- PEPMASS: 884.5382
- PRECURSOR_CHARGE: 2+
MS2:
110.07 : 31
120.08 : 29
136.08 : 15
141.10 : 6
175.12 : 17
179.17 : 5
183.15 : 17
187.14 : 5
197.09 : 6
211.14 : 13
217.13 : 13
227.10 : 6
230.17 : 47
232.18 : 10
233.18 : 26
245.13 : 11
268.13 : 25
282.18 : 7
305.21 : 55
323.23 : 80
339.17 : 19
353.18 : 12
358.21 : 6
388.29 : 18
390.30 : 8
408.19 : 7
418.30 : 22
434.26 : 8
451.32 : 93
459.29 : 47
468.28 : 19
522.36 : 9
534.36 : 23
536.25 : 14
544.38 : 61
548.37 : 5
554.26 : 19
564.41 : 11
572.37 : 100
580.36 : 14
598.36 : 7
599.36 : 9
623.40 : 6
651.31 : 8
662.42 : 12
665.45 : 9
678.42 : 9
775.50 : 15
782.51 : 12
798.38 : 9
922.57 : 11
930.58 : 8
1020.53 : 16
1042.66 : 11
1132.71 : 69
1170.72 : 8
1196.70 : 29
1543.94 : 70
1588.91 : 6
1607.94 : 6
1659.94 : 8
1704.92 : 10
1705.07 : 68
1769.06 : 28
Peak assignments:
451.32	y1
598.36	y2
1196.70	y7
459.29	b2
572.37	b3
782.51	b5
1042.66	b7
1170.72	b8
534.36	y2-64
662.42	y3-64
775.50	y4-64
922.57	y5-64
1132.71	y7-64
544.38	a3
358.21	PLF internal
599.36	PLFLQ internal
120.08	F immonium
305.21	cleaved tag
Suggested sequence: (tmtpro)-PGIPLFLQM(ox)K(tmtpro) (99%)
Modifications: a TMTpro tag on the N-terminus, oxidation on M9 and a TMTpro tag on K10
Formula: C71[13C]14H140N14[15N]4O19S
Monoisotopic mass: 1767.0614 Da
Error: +0.3 ppm
Intensity explained: 43%
Backbone bonds with an ion: 6 of 9
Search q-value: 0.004
Source protein: Alpha-2-macroglobulin-like (LOC103050261, A0A9F5JDR1)
Location: 96-105
Organism: Python bivittatus
Observed mass: 1767.062 Da

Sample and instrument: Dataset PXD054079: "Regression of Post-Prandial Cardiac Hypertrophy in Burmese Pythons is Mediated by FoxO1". Sample source (organism): Python bivittatus. The sample: material: heart ventricle tissue; mixed: pooled feeding timepoints (TMT multiplex). Enzymatic digestion was performed using trypsin. Spectra from Q Exactive HF-X. These are deconvoluted peaks, so an ion of higher charge, the precursor included, can appear at its 1+ m/z.